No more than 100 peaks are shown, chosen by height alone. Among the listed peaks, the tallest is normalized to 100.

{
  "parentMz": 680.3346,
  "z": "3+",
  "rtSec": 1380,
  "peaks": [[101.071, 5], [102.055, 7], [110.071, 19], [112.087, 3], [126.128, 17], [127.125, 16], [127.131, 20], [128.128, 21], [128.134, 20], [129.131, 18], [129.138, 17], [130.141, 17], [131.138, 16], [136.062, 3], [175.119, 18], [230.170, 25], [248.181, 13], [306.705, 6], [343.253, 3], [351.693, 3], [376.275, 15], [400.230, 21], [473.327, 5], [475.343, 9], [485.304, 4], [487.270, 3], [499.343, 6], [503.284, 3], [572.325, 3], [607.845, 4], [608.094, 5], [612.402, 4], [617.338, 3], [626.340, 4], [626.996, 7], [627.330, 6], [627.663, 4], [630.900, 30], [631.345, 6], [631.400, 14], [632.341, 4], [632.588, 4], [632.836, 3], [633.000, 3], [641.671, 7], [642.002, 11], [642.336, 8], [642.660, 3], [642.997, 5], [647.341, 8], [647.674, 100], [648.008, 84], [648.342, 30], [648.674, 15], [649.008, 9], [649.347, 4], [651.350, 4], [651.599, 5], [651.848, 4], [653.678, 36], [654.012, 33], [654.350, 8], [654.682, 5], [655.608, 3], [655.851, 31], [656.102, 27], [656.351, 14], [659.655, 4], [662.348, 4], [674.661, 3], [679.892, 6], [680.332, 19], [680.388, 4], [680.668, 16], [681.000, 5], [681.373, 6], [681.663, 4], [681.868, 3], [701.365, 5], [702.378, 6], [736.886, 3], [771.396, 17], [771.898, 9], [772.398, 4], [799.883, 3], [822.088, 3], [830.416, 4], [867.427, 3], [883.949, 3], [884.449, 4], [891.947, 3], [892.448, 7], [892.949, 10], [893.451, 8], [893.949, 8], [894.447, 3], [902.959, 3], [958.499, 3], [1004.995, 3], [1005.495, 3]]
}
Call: [TMT6plex]-LC[Carbamidomethyl]QAQQVC[Carbamidomethyl]VRS[Phospho]PQR
Reliability: near certain, 99%
Runners-up: none close
Theoretical neutral mass: 2037.9805 Da; Intensity explained: 53%; Organism: Danio rerio; Measured neutral mass: 2037.982 Da; Residues the ladder does not order: V7-R10, P12-Q13
Fragment matches: {"647.674": "p-H3PO4³⁺", "648.008": "p-H3PO4³⁺ 13C", "648.342": "p-H3PO4³⁺ 13C2", "230.170": "cleaved tag", "400.230": "y3", "128.128": "reporter ion", "128.134": "reporter ion", "127.131": "reporter ion", "680.332": "p³⁺", "175.119": "y1", "129.131": "reporter ion", "130.141": "reporter ion", "129.138": "reporter ion", "126.128": "reporter ion", "771.396": "b11-H3PO4²⁺", "127.125": "reporter ion", "680.668": "p³⁺ 13C", "131.138": "reporter ion", "648.674": "p-H3PO4³⁺ 13C3", "771.898": "b11-H3PO4²⁺ 13C", "702.378": "b4", "631.345": "b3", "681.000": "p³⁺ 13C2", "101.071": "imm. Q", "884.449": "y7-H3PO4", "772.398": "b11-H3PO4²⁺ 13C2", "343.253": "b1", "958.499": "b6", "883.949": "b13-H3PO4²⁺", "112.087": "imm. R-NH3", "736.886": "b10²⁺", "799.883": "y13-H3PO4²⁺", "503.284": "b2", "674.661": "p-NH3³⁺"}

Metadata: The analysed material came from Danio rerio. Sample conditions: material: liver; extract: IMAC phosphopeptide enrichment; tmt mix: wild type and elovl6 knockout livers. The protease here was trypsin. The fragmentation method was HCD, and the measurements were made on Q Exactive Plus.